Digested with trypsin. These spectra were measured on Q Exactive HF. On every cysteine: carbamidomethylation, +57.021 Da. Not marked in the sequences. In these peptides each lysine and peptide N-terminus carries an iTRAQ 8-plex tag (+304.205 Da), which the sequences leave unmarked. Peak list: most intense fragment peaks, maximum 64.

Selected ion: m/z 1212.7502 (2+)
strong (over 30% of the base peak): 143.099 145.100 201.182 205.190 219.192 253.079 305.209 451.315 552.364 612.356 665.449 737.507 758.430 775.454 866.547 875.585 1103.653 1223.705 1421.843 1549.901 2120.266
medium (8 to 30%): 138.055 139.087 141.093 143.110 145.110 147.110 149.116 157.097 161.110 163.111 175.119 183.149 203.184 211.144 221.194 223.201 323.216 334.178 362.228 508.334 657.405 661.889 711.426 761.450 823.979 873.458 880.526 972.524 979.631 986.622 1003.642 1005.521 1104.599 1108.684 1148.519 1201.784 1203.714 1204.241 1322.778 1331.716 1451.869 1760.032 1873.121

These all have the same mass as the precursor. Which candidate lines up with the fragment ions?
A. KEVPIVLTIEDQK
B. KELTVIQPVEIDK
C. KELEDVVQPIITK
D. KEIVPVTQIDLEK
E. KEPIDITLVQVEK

C.

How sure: 0.99
Fragment assignments:
| m/z | ion |
|---|---|
| 183.15 | internal PI-CO |
| 211.14 | internal PI |
| 451.32 | y1 |
| 552.36 | y2 |
| 661.89 | b6 2+ |
| 665.45 | y3 |
| 711.43 | b7 2+ |
| 737.51 | b1 |
| 775.45 | b8 2+ |
| 823.98 | b9 2+ |
| 866.55 | b2 |
| 875.59 | y5 |
| 880.53 | b10 2+ |
| 979.63 | b3 |
| 986.62 | y6-NH3 |
| 1003.64 | y6 |
| 1108.68 | b4 |
| 1201.78 | y8 |
| 1204.24 | prec-NH3 2+ |
| 1223.71 | b5 |
| 1322.78 | b6 |
| 1421.84 | b7 |
| 1549.90 | b8 |
| 1760.03 | b10 |
| 1873.12 | b11 |